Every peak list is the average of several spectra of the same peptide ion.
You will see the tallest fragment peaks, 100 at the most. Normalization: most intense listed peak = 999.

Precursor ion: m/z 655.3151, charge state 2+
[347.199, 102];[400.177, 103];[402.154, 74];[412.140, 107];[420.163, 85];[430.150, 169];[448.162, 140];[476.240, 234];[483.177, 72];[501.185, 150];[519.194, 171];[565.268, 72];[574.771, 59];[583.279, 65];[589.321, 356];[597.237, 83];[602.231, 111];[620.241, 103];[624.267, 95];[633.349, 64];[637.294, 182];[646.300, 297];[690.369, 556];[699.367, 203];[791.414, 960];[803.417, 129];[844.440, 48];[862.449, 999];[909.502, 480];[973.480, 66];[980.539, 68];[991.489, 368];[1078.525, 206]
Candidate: SGSSEATTLEATR
Confidence: 99%
Lower-ranked matches: none close
PTMs: none; Calculated mass: 1308.6157 Da; Matched intensity: 75%; Bonds covered: 9 of 12
Ions assigned: 862.45 y8 | 791.41 y7 | 690.37 y6 | 991.49 y9 | 589.32 y5 | 646.30 p-H2O^2 | 476.24 y4 | 1078.53 y10 | 519.19 b6 | 430.15 b5-H2O | 501.19 b6-H2O | 448.16 b5 | 602.23 b7-H2O | 620.24 b7 | 347.20 y3 | 420.16 a5 | 973.48 y9-H2O | 583.28 y11^2 | 574.77 y11-NH3^2 | 844.44 y8-H2O

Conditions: Sample source (organism): Zea mays. The fragmentation method was CID.